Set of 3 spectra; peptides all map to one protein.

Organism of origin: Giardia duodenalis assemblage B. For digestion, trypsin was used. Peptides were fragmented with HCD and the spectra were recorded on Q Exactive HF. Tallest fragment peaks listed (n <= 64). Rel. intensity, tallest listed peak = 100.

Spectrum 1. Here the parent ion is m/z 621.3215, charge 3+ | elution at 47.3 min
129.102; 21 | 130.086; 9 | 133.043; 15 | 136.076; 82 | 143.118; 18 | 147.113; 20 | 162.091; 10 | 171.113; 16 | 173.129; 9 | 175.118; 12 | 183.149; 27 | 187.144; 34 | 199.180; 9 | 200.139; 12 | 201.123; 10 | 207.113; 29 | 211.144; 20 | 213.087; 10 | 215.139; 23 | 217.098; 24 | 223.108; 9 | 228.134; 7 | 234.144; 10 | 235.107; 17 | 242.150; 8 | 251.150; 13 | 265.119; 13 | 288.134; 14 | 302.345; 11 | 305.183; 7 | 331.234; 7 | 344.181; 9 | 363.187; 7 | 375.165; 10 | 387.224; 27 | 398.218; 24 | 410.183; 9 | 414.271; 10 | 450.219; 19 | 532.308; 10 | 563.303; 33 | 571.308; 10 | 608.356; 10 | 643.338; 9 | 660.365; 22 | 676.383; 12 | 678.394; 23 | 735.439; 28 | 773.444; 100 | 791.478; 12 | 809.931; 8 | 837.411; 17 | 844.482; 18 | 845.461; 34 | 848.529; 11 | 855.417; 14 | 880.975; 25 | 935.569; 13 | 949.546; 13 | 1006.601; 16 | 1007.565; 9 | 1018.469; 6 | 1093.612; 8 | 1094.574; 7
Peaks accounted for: 129.10 is y1-H2O; 130.09 is y1-NH3; 133.04 is C(cam) immonium; 136.08 is Y immonium; 147.11 is y1; 173.13 is int IS-CO; 183.15 is int PL-CO; 201.12 is int IS; 207.11 is int YA-CO; 211.14 is int PL; 217.10 is y4-NH3^2; 235.11 is int YA; 251.15 is b2; 363.19 is y3; 387.22 is y7^2; 398.22 is b3; 450.22 is y4; 563.30 is y5; 608.36 is b5; 676.38 is y6; 773.44 is y7; 837.41 is b7-H2O; 844.48 is y8; 855.42 is b7; 1094.57 is y10
ID: IHFPLC[Carbamidomethyl]SYAPIISSEK, 0.99

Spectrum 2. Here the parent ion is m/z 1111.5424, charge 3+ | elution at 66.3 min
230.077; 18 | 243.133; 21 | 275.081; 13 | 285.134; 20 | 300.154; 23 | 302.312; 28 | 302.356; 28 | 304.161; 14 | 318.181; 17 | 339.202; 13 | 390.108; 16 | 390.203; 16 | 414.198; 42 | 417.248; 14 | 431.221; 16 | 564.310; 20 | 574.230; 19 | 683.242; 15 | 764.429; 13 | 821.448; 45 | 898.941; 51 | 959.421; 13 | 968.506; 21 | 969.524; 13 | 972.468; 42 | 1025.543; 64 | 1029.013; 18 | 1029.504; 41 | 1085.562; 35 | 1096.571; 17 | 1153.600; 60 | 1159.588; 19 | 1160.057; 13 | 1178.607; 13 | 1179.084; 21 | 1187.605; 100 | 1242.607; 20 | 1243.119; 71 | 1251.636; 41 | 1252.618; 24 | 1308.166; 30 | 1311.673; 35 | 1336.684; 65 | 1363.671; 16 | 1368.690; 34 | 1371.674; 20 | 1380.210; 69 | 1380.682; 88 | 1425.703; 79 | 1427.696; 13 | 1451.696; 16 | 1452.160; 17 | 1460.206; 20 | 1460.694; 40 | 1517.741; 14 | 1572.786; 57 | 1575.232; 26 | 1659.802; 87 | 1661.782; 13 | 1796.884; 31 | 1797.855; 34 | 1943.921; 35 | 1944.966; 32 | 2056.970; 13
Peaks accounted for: 230.08 is int DN; 243.13 is int LE; 275.08 is int NC[Carbamidomethyl]; 285.13 is int FH; 300.15 is b3; 304.16 is y2; 318.18 is int GFL; 339.20 is y5^2; 390.11 is int DNC[Carbamidomethyl]; 390.20 is int FLE; 414.20 is b4; 417.25 is y3; 564.31 is y4; 574.23 is b5; 764.43 is y6; 821.45 is y7; 898.94 is y18^2; 959.42 is b9; 968.51 is y8; 972.47 is y19^2; 1025.54 is y9; 1029.01 is y20^2; 1085.56 is y21^2; 1096.57 is y10; 1153.60 is y11; 1178.61 is y23-H2O^2; 1179.08 is y23-NH3^2; 1187.61 is y23^2; 1242.61 is y24-H2O^2; 1243.12 is y24-NH3^2; 1251.64 is y24^2; 1308.17 is y25^2; 1311.67 is y13; 1336.68 is y26^2; 1368.69 is y14; 1371.67 is b13-H2O; 1380.21 is y27^2; 1425.70 is y15; 1451.70 is y28-NH3^2; 1460.21 is y28^2; 1572.79 is y16; 1659.80 is y17; 1796.88 is y18; 1943.92 is y19
ID: LADNC[Carbamidomethyl]SGLQGFLIFHSFGGGTGAGFGSLFLER, 0.99

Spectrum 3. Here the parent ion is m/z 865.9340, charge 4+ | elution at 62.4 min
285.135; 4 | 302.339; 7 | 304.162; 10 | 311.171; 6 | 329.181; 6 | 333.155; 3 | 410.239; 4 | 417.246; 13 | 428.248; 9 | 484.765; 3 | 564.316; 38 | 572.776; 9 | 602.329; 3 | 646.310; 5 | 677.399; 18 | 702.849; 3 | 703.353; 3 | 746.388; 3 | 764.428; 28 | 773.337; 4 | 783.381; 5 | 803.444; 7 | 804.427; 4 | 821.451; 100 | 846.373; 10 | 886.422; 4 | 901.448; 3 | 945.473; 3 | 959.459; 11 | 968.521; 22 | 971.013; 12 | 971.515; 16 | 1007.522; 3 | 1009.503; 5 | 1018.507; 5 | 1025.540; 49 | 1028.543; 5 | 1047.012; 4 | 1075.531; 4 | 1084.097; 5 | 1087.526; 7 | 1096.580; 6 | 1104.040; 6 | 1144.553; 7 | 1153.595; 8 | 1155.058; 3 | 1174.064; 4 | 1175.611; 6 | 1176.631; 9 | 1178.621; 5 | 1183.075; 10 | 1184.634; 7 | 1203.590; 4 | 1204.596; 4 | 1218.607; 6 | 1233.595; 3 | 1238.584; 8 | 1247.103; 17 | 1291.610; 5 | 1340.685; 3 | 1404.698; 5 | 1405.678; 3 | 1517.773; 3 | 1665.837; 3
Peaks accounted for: 285.14 is int FH; 304.16 is y2; 333.16 is int QGF; 410.24 is b4-H2O; 417.25 is y3; 428.25 is b4; 484.77 is y8^2; 564.32 is y4; 572.78 is b11^2; 646.31 is b12^2; 677.40 is y5; 702.85 is b13^2; 703.35 is b13^2 13C; 764.43 is y6; 803.44 is y7-H2O; 804.43 is y7-NH3; 821.45 is y7; 846.37 is b8; 901.45 is b16^2; 959.46 is b9; 968.52 is y8; 1007.52 is y9-H2O; 1009.50 is b18-H2O^2; 1018.51 is b18^2; 1025.54 is y9; 1047.01 is b19^2; 1075.53 is b20^2; 1087.53 is b10; 1096.58 is y10; 1104.04 is b21^2; 1144.55 is b11; 1153.60 is y11; 1174.06 is b23-H2O^2; 1183.08 is b23^2; 1218.61 is b24^2; 1238.58 is b25-NH3^2; 1247.10 is b25^2; 1291.61 is b12; 1404.70 is b13; 1517.77 is b14
ID: KLADNC[Carbamidomethyl]SGLQGFLIFHSFGGGTGAGFGSLFLER, 0.99

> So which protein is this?
Tubulin alpha chain (QR46_0176, A0A132P0L0).

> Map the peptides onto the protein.
KLADNCSGLQGFLIFHSFGGGTGAGFGSLFLER (131-163), LADNCSGLQGFLIFHSFGGGTGAGFGSLFLER (132-163), IHFPLCSYAPIISSEK (272-287).

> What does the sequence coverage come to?
11% (49 of 461 residues).